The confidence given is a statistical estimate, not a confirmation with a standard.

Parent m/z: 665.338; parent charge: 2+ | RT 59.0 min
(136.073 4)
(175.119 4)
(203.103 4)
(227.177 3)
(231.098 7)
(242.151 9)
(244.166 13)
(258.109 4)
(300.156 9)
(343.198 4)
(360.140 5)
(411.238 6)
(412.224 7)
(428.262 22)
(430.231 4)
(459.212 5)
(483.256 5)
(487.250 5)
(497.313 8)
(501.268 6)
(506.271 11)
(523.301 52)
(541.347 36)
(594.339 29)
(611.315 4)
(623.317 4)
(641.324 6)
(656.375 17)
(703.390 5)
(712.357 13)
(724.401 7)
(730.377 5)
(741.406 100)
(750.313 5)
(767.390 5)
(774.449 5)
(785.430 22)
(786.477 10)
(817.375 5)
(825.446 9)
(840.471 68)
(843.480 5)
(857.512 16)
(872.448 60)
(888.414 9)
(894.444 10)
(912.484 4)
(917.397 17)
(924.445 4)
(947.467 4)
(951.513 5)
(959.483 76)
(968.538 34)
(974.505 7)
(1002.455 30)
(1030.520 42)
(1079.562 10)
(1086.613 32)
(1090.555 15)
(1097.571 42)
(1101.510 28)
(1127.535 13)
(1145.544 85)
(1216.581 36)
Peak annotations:
175.119	y1
428.262	y4
541.347	y5
656.375	y6
872.448	y8
959.483	y9
1030.520	y10
1145.544	y11
1216.581	y12
300.156	b3
411.238	y4-NH3
1127.535	y11-H2O
258.109	int ADA
Sequence: LADASSEDLPGVR
Conf.: 99%
Close rivals: nothing close
Elemental formula: C55H92N16O22 | Intensity explained: 36% | Bonds covered: 9 of 12 | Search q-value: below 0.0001 | Source protein: Putative transmembrane protein (BN1205_023380, B9PGK8) | Position in protein: 133-145 | Organism: Toxoplasma gondii

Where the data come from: Organisms in this study: Homo sapiens and Toxoplasma gondii RH. Experimental condition: strain: RH AP2XII-1 mAID / AP2XI-2 mAID; material: infected human foreskin fibroblast cells; genotype: AP2XII-1 and AP2XI-2 conditional double knockdown (auxin-inducible degron); treatment: indole-3-acetic acid (AP2 depletion); time: 48 h; medium: DMEM with 10% fetal bovine serum. Proteins were digested with trypsin. Spectra were acquired on Q Exactive HF.